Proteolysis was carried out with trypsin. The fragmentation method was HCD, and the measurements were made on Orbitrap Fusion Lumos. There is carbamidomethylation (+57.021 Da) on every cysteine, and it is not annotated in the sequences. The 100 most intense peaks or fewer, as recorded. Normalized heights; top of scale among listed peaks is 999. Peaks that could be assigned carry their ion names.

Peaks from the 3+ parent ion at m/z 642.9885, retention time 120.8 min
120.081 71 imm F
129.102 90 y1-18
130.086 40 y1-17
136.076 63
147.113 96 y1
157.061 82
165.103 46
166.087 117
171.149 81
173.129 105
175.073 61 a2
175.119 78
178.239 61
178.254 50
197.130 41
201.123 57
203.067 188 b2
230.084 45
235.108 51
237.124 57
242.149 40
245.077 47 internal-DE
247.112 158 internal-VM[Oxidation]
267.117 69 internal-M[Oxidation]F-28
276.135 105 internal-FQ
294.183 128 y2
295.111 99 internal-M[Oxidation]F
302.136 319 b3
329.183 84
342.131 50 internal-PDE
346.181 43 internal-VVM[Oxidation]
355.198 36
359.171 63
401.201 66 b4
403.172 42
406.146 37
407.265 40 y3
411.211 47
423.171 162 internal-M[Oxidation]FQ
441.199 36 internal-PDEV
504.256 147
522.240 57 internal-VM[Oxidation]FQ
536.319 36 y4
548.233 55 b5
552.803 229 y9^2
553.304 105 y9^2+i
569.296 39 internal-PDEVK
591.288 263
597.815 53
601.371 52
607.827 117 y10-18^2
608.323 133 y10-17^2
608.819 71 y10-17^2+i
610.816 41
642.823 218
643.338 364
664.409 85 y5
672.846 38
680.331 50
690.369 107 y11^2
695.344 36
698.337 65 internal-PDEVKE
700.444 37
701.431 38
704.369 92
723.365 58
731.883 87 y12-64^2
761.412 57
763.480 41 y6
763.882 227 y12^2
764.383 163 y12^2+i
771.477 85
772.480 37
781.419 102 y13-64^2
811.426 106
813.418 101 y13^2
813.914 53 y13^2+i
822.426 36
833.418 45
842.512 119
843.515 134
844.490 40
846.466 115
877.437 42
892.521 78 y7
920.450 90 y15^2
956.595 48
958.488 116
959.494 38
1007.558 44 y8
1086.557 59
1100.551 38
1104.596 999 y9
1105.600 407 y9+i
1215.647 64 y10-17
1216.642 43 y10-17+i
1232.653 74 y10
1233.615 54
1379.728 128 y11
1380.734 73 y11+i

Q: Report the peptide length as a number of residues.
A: Peptide length = 16 residues.

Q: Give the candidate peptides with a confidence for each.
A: SDVVM[Oxidation]FQPDEVKEIFK
Probability correct: 0.99

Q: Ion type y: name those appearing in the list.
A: y1, y2, y3, y4, y5, y6, y7, y8, y9, y10, y11, y12, y13 and y15.